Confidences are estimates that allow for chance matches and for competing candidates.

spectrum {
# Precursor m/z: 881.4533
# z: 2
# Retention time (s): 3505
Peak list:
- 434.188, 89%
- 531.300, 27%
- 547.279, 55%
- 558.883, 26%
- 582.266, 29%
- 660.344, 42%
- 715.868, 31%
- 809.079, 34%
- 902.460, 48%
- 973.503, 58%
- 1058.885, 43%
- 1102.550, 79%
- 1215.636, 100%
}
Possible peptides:
* (fo)-YIELLEAEIEELNR, 40%
Annotation: 1215.636 is y10, 434.188 is b3, 1102.550 is b9, 973.503 is y8, 547.279 is b4, 902.460 is y7, 660.344 is y5, 531.300 is y4

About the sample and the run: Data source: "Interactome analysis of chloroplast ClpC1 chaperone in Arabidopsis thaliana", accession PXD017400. The sample originates from Arabidopsis thaliana. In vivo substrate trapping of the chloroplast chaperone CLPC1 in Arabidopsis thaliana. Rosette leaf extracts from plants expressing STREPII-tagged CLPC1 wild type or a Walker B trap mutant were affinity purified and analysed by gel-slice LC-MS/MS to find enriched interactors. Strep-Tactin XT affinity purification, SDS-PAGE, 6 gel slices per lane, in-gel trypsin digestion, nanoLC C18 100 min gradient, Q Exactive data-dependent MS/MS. Sample details: material: rosette leaf, StrepTactin affinity eluate. Protease for the digest: trypsin. The mass spectrometer was Q Exactive.